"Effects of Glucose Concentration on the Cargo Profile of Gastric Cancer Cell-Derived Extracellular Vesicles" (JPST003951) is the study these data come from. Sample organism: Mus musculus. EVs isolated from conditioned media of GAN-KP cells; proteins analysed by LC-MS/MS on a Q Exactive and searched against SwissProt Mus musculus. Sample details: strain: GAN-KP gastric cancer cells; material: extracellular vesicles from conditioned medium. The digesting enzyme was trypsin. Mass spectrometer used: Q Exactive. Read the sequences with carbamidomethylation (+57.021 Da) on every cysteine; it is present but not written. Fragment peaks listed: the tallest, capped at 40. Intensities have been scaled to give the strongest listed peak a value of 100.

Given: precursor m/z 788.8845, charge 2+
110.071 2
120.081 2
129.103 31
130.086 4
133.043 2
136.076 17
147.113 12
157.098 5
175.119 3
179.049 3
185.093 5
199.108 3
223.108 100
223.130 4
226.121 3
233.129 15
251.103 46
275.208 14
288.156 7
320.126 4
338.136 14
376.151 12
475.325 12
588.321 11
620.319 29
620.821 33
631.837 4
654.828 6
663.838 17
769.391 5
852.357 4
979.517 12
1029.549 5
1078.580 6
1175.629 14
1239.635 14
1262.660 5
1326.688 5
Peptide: SYSPYDM[Oxidation]LESIKK (prob. 99%)
Calculated monoisotopic mass: 1575.7491 Da
Precursor error: +3.4 ppm
Share of listed intensity explained: 87%
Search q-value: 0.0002
Source protein: Annexin A2 (Anxa2, P07356)
Protein's organism: Mus musculus
Precursor neutral mass: 1575.754 Da
Order not shown by the fragments: S1-Y2, P4-Y5, D6-E9, S10-I11
Fragment assignments:
* 147.11 = y1
* 275.21 = y2
* 475.33 = y4
* 979.52 = y8
* 1239.64 = y10
* 620.32 = y10^2
* 663.84 = y11^2
* 251.10 = b2
* 338.14 = b3
* 129.10 = y1-H2O
* 130.09 = y1-NH3
* 1078.58 = y9-CH4SO
* 1175.63 = y10-CH4SO
* 588.32 = y10-CH4SO^2
* 1262.66 = y11-CH4SO
* 631.84 = y11-CH4SO^2
* 654.83 = y11-H2O^2
* 320.13 = b3-H2O
* 223.11 = a2
* 157.10 = SP-CO internal
* 185.09 = SP internal
* 376.15 = PYD internal
* 136.08 = imm. Y
* 620.82 = y10^2+i